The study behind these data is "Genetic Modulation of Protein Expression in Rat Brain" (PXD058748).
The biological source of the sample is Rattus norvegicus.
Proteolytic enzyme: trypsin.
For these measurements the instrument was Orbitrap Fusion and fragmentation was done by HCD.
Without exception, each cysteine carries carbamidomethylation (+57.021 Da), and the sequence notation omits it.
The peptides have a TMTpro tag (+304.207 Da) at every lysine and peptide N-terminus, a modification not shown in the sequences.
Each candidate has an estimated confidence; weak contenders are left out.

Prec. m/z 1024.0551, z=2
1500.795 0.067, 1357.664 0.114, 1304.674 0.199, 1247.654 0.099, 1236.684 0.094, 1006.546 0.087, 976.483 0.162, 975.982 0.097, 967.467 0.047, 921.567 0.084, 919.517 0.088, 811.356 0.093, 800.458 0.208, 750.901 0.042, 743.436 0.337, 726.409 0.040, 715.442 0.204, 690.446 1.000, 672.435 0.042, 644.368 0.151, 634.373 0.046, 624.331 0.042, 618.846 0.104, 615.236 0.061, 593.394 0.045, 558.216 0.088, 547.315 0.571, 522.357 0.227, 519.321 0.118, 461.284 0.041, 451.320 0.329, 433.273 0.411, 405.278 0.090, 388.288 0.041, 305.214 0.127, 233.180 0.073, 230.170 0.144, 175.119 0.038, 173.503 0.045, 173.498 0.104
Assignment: QNPVGPGSSGGDPAAK (near certain, 99%)
Modifications: only the fixed ones; Protein: PRKC apoptosis WT1 regulator protein (Pawr, Q62627); Location: 30-45; Neutral mass: 2046.096 Da; Order not fixed by the main ion series: P6-S8, G10-D12
Peak labels:
305.21	intact tag
405.28	a1
433.27	b1
451.32	y1
519.32	a2
522.36	y2
547.32	b2
593.39	y3
624.33	y11(2+)
644.37	b3
672.44	y4-H2O
690.45	y4
715.44	a4
726.41	b4-NH3
743.44	b4
750.90	y14(2+)
800.46	b5
919.52	y7
1006.55	y8
1247.65	y11
1304.67	y12
1357.66	b12
1500.80	y14